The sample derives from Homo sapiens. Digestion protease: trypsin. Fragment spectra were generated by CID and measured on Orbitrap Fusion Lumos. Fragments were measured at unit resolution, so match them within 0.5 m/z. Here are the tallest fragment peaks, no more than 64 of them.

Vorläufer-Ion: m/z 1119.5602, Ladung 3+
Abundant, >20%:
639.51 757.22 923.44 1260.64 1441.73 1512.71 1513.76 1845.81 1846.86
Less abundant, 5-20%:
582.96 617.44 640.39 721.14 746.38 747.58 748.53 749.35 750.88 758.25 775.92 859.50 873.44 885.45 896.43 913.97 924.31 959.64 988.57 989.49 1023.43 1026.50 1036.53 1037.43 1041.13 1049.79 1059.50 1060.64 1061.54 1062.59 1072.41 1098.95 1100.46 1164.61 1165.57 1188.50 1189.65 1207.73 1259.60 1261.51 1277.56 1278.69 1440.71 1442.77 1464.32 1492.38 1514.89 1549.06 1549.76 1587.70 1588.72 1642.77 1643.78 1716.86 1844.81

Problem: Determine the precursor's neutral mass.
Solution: It is 3355.659 Da, since (m/z − 1.00728) × 3 gives that value.

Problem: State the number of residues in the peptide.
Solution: Number of residues: 27.

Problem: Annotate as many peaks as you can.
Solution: 582.96 -> b8²⁺; 617.44 -> y5; 639.51 -> b9²⁺; 746.38 -> y6; 757.22 -> y14²⁺; 859.50 -> y7; 873.44 -> b6; 885.45 -> y16²⁺; 913.97 -> b13-H2O²⁺; 923.44 -> b13²⁺; 988.57 -> y8; 989.49 -> y8 isotope; 1036.53 -> b7; 1049.79 -> b16²⁺; 1059.50 -> y9; 1060.64 -> y9 isotope; 1164.61 -> b8; 1188.50 -> y10; 1259.60 -> y11; 1260.64 -> b9-NH3; 1261.51 -> b9-NH3 isotope; 1277.56 -> b9; 1440.71 -> b10; 1512.71 -> y14; 1513.76 -> y14 isotope; 1587.70 -> b11; 1588.72 -> b11 isotope; 1844.81 -> b13

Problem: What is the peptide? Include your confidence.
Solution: [+229.1629]-ANPVFDYQLYFQEPGVAEAELEQNLSR [0.99]

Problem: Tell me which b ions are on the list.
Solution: b6, b7, b8, b9, b10, b11, b13 and b16.

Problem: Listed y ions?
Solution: y5, y6, y7, y8, y9, y10, y11, y14 and y16.

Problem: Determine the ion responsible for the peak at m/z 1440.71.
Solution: m/z 1440.71 is identified as b10, representing the first 10 residues (ANPVFDYQLY), charge 1+.

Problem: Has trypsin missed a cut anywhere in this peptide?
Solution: The peptide contains none.